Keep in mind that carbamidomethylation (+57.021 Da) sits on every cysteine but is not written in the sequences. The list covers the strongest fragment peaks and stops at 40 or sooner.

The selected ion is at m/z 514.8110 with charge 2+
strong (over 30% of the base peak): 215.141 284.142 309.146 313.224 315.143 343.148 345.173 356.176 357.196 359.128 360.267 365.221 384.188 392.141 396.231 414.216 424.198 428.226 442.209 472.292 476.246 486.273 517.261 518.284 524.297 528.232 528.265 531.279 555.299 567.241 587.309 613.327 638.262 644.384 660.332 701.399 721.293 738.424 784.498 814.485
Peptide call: TLIGPMGVLK (90%)
Modified residues: none
Elemental formula: C47H85N11O12S
Theoretical neutral mass: 1027.6100 Da
Precursor error: -2.5 ppm
Backbone bonds with an ion: 4 of 9
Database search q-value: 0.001
Measured neutral mass: 1027.607 Da
Peaks accounted for:
m/z 644.384: y6
m/z 701.399: y7
m/z 814.485: y8
m/z 215.141: b2
m/z 613.327: b6

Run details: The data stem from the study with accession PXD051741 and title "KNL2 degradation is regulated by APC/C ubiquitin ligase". The sample was taken from Arabidopsis thaliana. Recorded for this sample: extract: IgG bead affinity purification, in-gel tryptic digest. The enzyme used for digestion was trypsin. Acquisition instrument: maXis.